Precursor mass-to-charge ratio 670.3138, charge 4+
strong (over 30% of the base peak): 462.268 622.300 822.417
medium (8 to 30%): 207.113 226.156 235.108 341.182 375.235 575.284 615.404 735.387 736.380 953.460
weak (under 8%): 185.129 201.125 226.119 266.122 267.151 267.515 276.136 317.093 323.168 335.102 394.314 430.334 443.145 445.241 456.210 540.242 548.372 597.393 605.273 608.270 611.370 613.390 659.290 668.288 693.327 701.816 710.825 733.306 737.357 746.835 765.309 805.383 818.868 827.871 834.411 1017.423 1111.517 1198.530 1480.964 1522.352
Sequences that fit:
- FSPKDPDDDKFFQSAMSIC(cam)SSLR [0.99]
Modifications: carbamidomethylation on C19
Chemical formula: C116H176N30O39S2
Calculated mass: 2677.2152 Da
Mass error: +4.0 ppm
Matched intensity: 78%
From protein: Small ribosomal subunit protein mS39 (PTCD3, Q96EY7)
Position in protein: 405-427
Protein's organism: Homo sapiens
Neutral mass: 2677.226 Da
Order taken from the database: F1-S2, P3-D5, P6-D9, K10-Q13, S21-R23
Explained peaks:
201.125  SI internal
207.113  a2
226.156  PK internal
235.108  b2
276.136  FQ internal
317.093  C(cam)SS-H2O internal
335.102  C(cam)SS internal
341.182  PKD internal
375.235  y3
443.145  DPDD internal
445.241  y4-NH3
456.210  KDPD internal
462.268  y4
575.284  b5
605.273  y5-NH3
622.300  y5
668.288  PKDPDD internal
735.387  y6
805.383  y7-NH3
818.868  b14-H2O 2+
822.417  y7
827.871  b14 2+
953.460  y8
1017.423  b9
1111.517  y10

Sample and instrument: Organism: Homo sapiens. Sample conditions: material: cultured colon cancer cells; method: Q Exactive LC-MS/MS. The proteins underwent trypsin digestion. Fragmented using HCD.